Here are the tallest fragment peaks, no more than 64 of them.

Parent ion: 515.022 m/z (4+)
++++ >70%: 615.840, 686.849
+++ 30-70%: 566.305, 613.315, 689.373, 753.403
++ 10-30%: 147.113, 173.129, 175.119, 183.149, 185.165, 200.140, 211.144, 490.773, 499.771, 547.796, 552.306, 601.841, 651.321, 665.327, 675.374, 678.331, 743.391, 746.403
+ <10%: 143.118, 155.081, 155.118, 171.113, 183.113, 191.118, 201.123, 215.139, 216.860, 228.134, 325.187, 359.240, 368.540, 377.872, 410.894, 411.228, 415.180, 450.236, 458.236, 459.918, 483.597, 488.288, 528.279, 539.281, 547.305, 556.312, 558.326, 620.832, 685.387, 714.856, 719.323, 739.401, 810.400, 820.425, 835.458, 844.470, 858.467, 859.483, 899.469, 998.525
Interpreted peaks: 147.11 y1; 899.47 y7; 450.24 y7^2+; 998.53 y8; 499.77 y8^2+; 556.31 y9^2+; 620.83 y10^2+; 810.40 y13^2+; 458.24 y15^4+; 228.13 b2; 325.19 b3; 753.40 y6-NH3; 547.31 y9-H2O^2+; 547.80 y9-NH3^2+; 200.14 a2; 719.32 int. PIYSEE
Possible peptides:
- NLPIYSEEIVEM(ox)YKGKK [almost certain]
Modifications: oxidation on M12
Formula: C93H149N21O29S
Calculated monoisotopic mass: 2056.0551 Da
Matched intensity: 22%
Source protein: Myosin-9 (Myh9, Q8VDD5)
Protein positions: 126-142

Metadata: Species: Mus musculus. The sample: strain: NRAS-mutated mouse melanoma cells; material: cultured melanoma cells; medium: HAM F-12 with 10% fetal bovine serum; extract: anti-ARAF immunoprecipitation, on-bead tryptic digest. Cleaved with trypsin. Instrument: Q Exactive HF-X, HCD.